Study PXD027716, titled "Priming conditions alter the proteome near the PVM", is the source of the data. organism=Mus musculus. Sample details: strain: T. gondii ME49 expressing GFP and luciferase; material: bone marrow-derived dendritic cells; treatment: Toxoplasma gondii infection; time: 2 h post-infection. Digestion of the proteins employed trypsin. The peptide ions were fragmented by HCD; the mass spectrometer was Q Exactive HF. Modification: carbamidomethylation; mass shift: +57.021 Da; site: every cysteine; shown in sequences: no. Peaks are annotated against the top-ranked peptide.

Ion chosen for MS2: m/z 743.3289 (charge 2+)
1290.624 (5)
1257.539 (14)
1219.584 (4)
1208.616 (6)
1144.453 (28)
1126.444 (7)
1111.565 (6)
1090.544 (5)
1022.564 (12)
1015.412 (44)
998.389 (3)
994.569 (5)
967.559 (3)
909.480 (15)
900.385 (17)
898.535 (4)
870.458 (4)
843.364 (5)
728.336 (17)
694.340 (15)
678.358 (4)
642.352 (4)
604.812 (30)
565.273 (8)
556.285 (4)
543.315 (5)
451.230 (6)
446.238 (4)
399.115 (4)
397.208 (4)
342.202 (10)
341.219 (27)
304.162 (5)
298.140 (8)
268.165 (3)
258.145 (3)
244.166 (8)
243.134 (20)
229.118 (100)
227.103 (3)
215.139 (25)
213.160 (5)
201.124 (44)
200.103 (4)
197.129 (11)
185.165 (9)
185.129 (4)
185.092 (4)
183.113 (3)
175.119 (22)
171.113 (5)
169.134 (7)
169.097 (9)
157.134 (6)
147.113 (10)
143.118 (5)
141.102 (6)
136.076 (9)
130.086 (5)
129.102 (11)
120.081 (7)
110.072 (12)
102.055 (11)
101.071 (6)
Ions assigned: 175.119 y1 +R | 304.162 y2 +E | 451.230 y3 +F | 565.273 y4 +N | 728.336 y5 +Y | 843.364 y6 +D | 900.385 y7 +G | 1015.412 y8 +N(+0.98) | 1144.453 y9 +E | 1257.539 y10 +I | 229.118 b2 +VE | 342.202 b3 +I | 998.389 y8-NH3 | 1126.444 y9-H2O | 201.124 a2 | 215.139 internal EI-CO | 243.134 internal EI | 102.055 imm. E | 120.081 imm. F | 136.076 imm. Y
Ranking:
#1 VEIEN(+0.98)GDYNFER [99%]
Mass error: +0.9 ppm; Intensity explained: 56%; Bond coverage: 10 of 11; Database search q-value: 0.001; Precursor neutral mass: 1484.643 Da; Stretches of unproven order: V1-E2